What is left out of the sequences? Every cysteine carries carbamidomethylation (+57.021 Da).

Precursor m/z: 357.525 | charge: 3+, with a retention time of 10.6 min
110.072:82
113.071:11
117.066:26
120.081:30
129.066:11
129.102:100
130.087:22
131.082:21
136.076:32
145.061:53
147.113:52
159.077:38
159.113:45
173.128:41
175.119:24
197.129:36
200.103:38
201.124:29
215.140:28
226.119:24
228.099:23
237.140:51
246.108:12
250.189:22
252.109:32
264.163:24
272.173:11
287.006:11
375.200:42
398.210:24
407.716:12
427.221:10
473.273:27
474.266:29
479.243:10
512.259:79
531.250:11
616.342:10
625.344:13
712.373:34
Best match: ISGTSIHNNK
Estimated probability: 0.99
Elemental formula: C44H75N15O16
Monoisotopic mass: 1069.5516 Da
Explained intensity: 47%
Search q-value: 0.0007
Observed mass: 1069.553 Da
Fragment assignments:
129.102,y1-H2O+
110.072,immonium H
512.259,y4+
147.113,y1+
375.200,y3+
173.128,a2+
712.373,y6+
201.124,b2+
398.210,y7-H2O++
228.099,int SGT-H2O
130.087,y1-NH3+
131.082,y2++
625.344,y5+
246.108,int SGT
479.243,y9++

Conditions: Sample: Oryza sativa. The study identifies proteins that bind the rice protein MHZ9 by immunoprecipitation and mass spectrometry. Ethylene-treated etiolated seedlings expressing GFP-MHZ9 were to be compared with wild-type seedlings as negative control. Experimental condition: material: etiolated seedlings; treatment: ethylene; dose: 10 μL/L; time: 8 h ethylene, 2-day-old seedlings; extract: GFP-Trap immunoprecipitation. Digestion protease: trypsin. Measured on Q Exactive.